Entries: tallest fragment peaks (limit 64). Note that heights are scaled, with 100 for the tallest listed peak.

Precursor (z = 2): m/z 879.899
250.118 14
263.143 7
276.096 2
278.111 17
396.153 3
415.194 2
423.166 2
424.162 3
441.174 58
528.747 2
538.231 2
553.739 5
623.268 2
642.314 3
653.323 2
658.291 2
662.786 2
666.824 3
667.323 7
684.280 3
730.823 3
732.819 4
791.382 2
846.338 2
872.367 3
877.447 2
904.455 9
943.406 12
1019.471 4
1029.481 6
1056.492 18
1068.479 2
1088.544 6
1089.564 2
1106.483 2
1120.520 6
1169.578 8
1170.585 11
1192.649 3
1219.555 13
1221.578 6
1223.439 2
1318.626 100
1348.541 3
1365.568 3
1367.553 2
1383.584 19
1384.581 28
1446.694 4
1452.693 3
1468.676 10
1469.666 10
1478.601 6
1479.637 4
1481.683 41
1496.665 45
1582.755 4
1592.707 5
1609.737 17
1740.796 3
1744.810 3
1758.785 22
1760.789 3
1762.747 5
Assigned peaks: 263.14 (y2 +IM), 904.46 (y8), 1019.47 (y9 +D), 1120.52 (y10 +T), 1221.58 (y11 +T), 1318.63 (y12 +P), 1481.68 (y13 +Y), 278.11 (b2 +NY), 441.17 (b3 +Y), 538.23 (b4 +P), 1068.48 (b9), 1383.58 (b12 +EDA), 1496.67 (b13 +I), 1609.74 (b14 +I), 423.17 (b3-H2O), 1365.57 (b12-H2O), 1479.64 (b13-NH3), 1592.71 (b14-NH3), 250.12 (a2), 1468.68 (a13), 1758.79 (precursor), 1384.58 (b12 isotope)
Sequence: NYYPTTDGREDAIIM, probability 0.99
Formula: C76H115N19O27S; Calculated mass: 1757.7931 Da; Explained intensity: 70%; Bonds covered: 10 of 14; Peptide ends: one end was not made by the enzyme; Residues the ladder does not order: N1-Y2, G8-R9, E10-A12

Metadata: Proteins were digested with trypsin. The peptides were measured on timsTOF Pro.